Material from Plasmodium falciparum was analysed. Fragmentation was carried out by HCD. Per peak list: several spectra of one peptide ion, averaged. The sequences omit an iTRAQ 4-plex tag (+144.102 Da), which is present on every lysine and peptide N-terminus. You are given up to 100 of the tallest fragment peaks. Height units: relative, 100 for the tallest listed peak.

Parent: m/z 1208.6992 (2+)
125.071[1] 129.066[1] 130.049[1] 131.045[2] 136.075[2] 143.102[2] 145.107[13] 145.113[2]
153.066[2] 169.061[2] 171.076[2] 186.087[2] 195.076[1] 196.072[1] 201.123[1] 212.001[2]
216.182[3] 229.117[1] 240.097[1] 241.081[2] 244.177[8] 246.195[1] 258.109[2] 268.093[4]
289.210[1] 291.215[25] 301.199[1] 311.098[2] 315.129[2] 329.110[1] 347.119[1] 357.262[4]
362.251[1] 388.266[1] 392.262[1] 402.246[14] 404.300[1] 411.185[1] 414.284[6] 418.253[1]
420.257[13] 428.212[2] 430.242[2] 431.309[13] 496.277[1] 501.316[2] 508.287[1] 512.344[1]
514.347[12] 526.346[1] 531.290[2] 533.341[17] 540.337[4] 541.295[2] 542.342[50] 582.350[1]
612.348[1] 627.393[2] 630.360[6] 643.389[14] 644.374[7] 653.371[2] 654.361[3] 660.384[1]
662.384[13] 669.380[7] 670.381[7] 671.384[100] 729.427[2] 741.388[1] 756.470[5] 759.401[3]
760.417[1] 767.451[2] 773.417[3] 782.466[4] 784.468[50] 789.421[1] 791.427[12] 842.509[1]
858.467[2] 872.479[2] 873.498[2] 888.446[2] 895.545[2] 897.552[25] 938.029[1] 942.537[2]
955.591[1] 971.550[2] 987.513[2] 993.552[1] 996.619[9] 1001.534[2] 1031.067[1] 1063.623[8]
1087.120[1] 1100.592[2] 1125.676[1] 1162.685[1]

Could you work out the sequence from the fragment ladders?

Precursor m/z = 1208.6992, charge = 2+, neutral mass = 2415.384 Da.

Stepping through the y ions from the C-terminus, beginning from water plus a proton (19.018):
y1 291.215: +272.197 = K(+144.10)
y2 420.257: +129.042 = E
y3 533.341: +113.084 = L/I
y4 662.384: +129.043 = E
y5 791.427: +129.043 = E
y6 1063.623: +272.196 = K(+144.10)
y7 1162.685: +99.062 = V
Remainder from the last y ion to MH+: 1253.71 = a stretch that the mass alone does not identify

From the N-terminus, the b series, with one proton (1.007) as its origin:
b1 244.177: +243.170 = V with the terminal +144.10
b2 357.262: +113.085 = L/I
b3 414.284: +57.022 = G
b4 542.342: +128.058 = Q
b5 671.384: +129.042 = E
b6 784.468: +113.084 = L/I
b7 897.552: +113.084 = L/I
b8 996.619: +99.067 = V

Joining the ladders at b 996.619 and y 1162.685: 258.09 = possibly E + E

The steps fix VLGQELLV<258.09>VKEELEK, where a mass stands for residues that they leave open. Leu and Ile weigh the same, so both are written L.

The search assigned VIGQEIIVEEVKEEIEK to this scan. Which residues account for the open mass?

- EE: calculated 258.085, observed 258.09
The peptide's calculated mass is 2415.384 Da.

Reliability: 0.99
Annotation:
* 671.384 = b5+
* 542.342 = b4+
* 784.468 = b6+
* 897.552 = b7+
* 291.215 = y1+
* 533.341 = y3+
* 402.246 = y2-H2O+
* 643.389 = a5+
* 662.384 = y4+
* 420.257 = y2+
* 145.107 = tag ion
* 514.347 = a4+
* 791.427 = y5+
* 996.619 = b8+
* 244.177 = b1+
* 1063.623 = y6+
* 644.374 = y4-H2O+
* 630.360 = int. EEVK
* 414.284 = b3+
* 756.470 = a6+
* 357.262 = b2+
* 216.182 = a1+
* 654.361 = b5-NH3+
* 773.417 = y5-H2O+
* 186.087 = int. GQ
* 653.371 = b5-H2O+
* 428.212 = int. IGQE
* 531.290 = int. KEE
* 315.129 = int. GQE
* 501.316 = int. EVK
* 942.537 = b14++
* 258.109 = int. QE
* 240.097 = int. QE-H2O
* 1162.685 = y7+
* 993.552 = y14-NH3++
* 229.117 = int. VE
* 938.029 = y13++
* 1087.120 = y16++
* 201.123 = int. VE-CO